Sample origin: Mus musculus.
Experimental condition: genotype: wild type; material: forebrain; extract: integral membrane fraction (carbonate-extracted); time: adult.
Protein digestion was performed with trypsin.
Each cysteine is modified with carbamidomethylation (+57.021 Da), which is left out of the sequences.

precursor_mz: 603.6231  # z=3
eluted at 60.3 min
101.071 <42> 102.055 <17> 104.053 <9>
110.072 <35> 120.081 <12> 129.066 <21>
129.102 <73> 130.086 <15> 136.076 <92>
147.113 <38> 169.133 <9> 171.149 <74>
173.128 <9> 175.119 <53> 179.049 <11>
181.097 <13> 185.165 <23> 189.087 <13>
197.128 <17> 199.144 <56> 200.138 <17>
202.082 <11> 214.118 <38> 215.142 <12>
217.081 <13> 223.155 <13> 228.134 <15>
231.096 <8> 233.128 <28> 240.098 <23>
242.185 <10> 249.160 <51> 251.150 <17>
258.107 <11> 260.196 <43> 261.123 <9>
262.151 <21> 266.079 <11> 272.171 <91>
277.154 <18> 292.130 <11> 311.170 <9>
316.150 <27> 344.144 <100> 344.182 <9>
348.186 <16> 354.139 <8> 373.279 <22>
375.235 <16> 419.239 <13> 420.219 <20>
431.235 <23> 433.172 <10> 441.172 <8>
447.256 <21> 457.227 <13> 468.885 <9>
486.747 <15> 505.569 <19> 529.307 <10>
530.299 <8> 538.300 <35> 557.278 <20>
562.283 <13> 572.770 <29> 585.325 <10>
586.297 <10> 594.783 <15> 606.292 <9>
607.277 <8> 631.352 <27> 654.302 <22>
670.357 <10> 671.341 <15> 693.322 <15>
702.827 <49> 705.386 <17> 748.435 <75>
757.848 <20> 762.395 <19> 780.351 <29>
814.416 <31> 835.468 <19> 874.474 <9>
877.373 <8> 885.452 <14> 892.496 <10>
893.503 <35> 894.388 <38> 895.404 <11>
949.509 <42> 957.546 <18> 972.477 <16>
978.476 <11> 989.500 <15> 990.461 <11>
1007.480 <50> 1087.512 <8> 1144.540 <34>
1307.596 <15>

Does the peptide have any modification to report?
Modifications to report: none.

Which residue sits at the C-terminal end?
That is arginine (R).

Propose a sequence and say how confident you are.
LYQPYGDSAGSLHSASR
Confidence: 99%

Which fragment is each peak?
y(1)	175.119
y(2)	262.151
y(4)	420.219
y(5)	557.278
y(6)	670.357
y(8)	814.416
y(9)	885.452
y(10)	972.477
y(10)++	486.747
y(11)	1087.512
y(12)	1144.540
y(12)++	572.770
y(13)	1307.596
y(13)++	654.302
y(14)++	702.827
y(14)+++	468.885
b(2)	277.154
y(15)-H2O++	757.848
a(2)	249.160
internal PYGD	433.172
Q immonium	101.071
H immonium	110.072
Y immonium	136.076